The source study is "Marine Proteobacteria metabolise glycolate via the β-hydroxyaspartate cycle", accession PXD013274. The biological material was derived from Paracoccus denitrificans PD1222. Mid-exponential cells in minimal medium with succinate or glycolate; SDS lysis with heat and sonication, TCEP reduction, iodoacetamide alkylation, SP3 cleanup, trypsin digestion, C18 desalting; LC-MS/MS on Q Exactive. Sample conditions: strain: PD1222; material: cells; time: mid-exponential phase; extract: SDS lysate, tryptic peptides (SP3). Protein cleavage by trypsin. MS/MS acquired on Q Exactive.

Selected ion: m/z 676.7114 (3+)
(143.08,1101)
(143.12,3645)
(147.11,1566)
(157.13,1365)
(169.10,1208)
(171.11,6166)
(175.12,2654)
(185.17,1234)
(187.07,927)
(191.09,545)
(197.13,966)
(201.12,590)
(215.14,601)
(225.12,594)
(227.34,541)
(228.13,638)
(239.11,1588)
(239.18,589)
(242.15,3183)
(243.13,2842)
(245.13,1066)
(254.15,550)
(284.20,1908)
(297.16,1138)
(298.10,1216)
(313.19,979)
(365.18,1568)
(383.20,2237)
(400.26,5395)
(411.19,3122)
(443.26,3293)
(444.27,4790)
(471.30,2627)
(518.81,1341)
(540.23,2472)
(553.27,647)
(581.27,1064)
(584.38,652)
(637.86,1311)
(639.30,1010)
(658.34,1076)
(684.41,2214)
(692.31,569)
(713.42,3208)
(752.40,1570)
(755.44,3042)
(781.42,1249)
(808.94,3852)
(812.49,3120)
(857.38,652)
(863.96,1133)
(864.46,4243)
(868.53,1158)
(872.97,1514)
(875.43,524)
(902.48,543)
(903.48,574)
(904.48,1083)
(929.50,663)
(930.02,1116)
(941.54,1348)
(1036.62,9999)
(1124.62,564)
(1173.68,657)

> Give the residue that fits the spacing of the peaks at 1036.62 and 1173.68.
The residue matching the gap of 137.06 is histidine (H), residue mass 137.06.

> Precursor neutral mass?
The expression (m/z − 1.00728) × 3 evaluates to 2027.112 Da.

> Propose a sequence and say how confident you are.
  VAIQLNDTHPAIAGPELLR: 0.99

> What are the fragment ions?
{"y1+": 175.12, "y6+": 684.41, "y7+": 755.44, "y8+": 868.53, "y10+": 1036.62, "y10++": 518.81, "y11+": 1173.68, "y12++": 637.86, "y14++": 752.40, "y15++": 808.94, "y16++": 872.97, "b2+": 171.11, "b3+": 284.20, "y16-H2O++": 863.96, "y16-NH3++": 864.46, "a2+": 143.12, "internal-PA": 169.10, "internal-EL-CO": 215.14, "internal-EL-H2O": 225.12, "internal-LN": 228.13, "internal-TH": 239.11, "internal-IQ": 242.15, "internal-EL": 243.13, "internal-AIQ": 313.19}

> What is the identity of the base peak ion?
The peak at m/z 1036.62 belongs to y10+, i.e. the last 10 residues (PAIAGPELLR), charge 1+.

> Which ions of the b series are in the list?
b2 and b3.

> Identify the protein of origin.
Alpha-1,4 glucan phosphorylase (Pden_4429, A1BAE9), residues 309 to 327.

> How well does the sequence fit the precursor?
The theoretical m/z is 676.7127, which gives an error of -2.0 ppm.